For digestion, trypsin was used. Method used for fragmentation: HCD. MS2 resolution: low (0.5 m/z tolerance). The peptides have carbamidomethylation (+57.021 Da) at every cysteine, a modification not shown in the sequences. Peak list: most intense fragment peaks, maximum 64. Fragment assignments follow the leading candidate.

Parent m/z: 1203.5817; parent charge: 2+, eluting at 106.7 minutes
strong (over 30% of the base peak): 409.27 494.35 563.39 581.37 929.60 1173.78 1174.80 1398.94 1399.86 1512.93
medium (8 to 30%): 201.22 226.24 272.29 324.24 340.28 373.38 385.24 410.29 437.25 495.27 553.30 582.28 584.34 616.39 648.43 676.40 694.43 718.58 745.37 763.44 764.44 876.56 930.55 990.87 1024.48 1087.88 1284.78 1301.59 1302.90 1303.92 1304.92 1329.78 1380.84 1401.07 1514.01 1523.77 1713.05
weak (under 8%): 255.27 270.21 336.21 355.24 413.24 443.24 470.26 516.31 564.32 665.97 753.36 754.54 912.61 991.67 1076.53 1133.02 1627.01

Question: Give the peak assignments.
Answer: 1398.94 [y12]; 1173.78 [y10]; 929.60 [y8]; 494.35 [b5]; 1399.86 [y12 iso1]; 563.39 [b6-H2O]; 1174.80 [y10 iso1]; 1512.93 [y13]; 409.27 [a4]; 581.37 [b6]; 373.38 [y3]; 437.25 [b4]; 616.39 [y5]; 676.40 [b7-H2O]; 1514.01 [y13 iso1]; 324.24 [b3]; 763.44 [b8-H2O]; 1713.05 [y15]; 272.29 [y2]; 930.55 [y8 iso1]; 694.43 [b7]; 1284.78 [y11-NH3]; 582.28 [b6 iso1]; 1380.84 [y12-H2O]; 1301.59 [y11]; 876.56 [b9-H2O]; 553.30 [a6]; 495.27 [b5 iso1]; 255.27 [y2-NH3]; 1076.53 [y9]; 470.26 [y4-H2O]; 753.36 [a8]; 355.24 [y3-H2O]; 912.61 [y8-NH3]

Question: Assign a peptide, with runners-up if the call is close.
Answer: (pyro)-QPDLGSLSINPQPFPTDQDTPR [99%]

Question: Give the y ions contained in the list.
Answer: y2, y3, y5, y8, y9, y10, y11, y12, y13 and y15.

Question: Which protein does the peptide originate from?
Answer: DNA-directed RNA polymerase subunit alpha (rpoA, Q9RSJ6), residues 258 to 279.

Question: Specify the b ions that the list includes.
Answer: b3, b4, b5, b6 and b7.

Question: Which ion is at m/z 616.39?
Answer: The peak at m/z 616.39 belongs to y5, i.e. the last 5 residues (QDTPR), charge 1+.